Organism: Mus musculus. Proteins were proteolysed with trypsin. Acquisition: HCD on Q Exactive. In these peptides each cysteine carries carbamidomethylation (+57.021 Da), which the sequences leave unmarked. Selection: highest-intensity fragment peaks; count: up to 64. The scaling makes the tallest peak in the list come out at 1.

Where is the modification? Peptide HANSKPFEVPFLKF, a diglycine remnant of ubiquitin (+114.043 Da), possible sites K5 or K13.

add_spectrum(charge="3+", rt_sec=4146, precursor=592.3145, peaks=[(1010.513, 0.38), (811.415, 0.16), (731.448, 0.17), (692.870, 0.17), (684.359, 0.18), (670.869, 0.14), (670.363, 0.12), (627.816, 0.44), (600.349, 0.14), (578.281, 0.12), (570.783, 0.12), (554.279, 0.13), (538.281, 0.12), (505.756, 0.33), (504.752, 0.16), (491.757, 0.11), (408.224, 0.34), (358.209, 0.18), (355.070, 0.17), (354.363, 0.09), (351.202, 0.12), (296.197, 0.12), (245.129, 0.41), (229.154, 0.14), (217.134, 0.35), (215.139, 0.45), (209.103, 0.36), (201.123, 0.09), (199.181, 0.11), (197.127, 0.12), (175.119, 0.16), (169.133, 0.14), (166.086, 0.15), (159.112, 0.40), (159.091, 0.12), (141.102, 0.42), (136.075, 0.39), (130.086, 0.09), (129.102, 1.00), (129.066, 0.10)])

Modification at K13 explains y2 at 408.224, b11^2 at 627.816 and b9 at 1010.513; modification at K5 does not. The peptide is HANSKPFEVPFLK[GG]F, with the modification on K13.

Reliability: 99%
Annotation:
627.816  b11^2
1010.513  b9
209.103  b2
408.224  y2
505.756  b9^2
684.359  b12^2
166.086  y1
600.349  int PFLK[GG]
554.279  b10^2